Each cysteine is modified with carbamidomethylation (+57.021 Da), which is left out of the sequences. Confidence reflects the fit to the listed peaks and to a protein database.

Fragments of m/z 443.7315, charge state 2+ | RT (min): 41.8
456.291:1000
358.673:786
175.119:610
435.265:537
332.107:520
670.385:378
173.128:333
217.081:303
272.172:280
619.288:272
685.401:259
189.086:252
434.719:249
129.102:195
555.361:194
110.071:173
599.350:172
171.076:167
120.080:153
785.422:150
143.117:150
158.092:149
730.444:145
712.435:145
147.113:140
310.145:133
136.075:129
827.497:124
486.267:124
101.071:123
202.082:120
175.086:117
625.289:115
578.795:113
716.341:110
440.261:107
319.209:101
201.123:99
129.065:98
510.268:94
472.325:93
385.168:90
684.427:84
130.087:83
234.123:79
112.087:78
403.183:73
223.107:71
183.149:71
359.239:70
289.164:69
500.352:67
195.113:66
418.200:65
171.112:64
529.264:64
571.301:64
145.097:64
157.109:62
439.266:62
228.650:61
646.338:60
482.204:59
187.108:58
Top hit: TDDVPLAR
Assignment confidence: secure, 99%
Mods: none | Monoisotopic mass: 885.4556 Da | Share of listed intensity explained: 35% | Measured neutral mass: 885.448 Da | Order not shown by the fragments: L6-A7
Assigned peaks:
456.291:1000 <y4>
358.673:786 <none>
175.119:610 <y1>
435.265:537 <none>
332.107:520 <b3>
670.385:378 <y6>
173.128:333 <none>
217.081:303 <b2>
272.172:280 <none>
619.288:272 <none>
685.401:259 <none>
189.086:252 <a2>
434.719:249 <none>
129.102:195 <none>
555.361:194 <y5>
110.071:173 <none>
599.350:172 <none>
171.076:167 <none>
120.080:153 <none>
785.422:150 <y7>
143.117:150 <none>
158.092:149 <y1-NH3>
730.444:145 <none>
712.435:145 <none>
147.113:140 <none>
310.145:133 <none>
136.075:129 <none>
827.497:124 <none>
486.267:124 <none>
101.071:123 <none>
202.082:120 <none>
175.086:117 <none>
625.289:115 <none>
578.795:113 <none>
716.341:110 <none>
440.261:107 <none>
319.209:101 <none>
201.123:99 <none>
129.065:98 <none>
510.268:94 <none>
472.325:93 <none>
385.168:90 <none>
684.427:84 <none>
130.087:83 <none>
234.123:79 <none>
112.087:78 <Imm-R-NH3>
403.183:73 <none>
223.107:71 <none>
183.149:71 <none>
359.239:70 <y3>
289.164:69 <none>
500.352:67 <none>
195.113:66 <none>
418.200:65 <none>
171.112:64 <none>
529.264:64 <none>
571.301:64 <none>
145.097:64 <none>
157.109:62 <y1-H2O>
439.266:62 <y4-NH3>
228.650:61 <y4²⁺>
646.338:60 <none>
482.204:59 <none>
187.108:58 <none>

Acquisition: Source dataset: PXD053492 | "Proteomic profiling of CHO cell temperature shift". organism=Cricetulus griseus. Conditions of this sample: strain: CHO-K1 (monoclonal antibody producing); material: cells; medium: SFM-II; treatment: temperature shift to 31 °C. Proteins were digested with trypsin. The instrument was Orbitrap Eclipse, and the fragmentation method was HCD.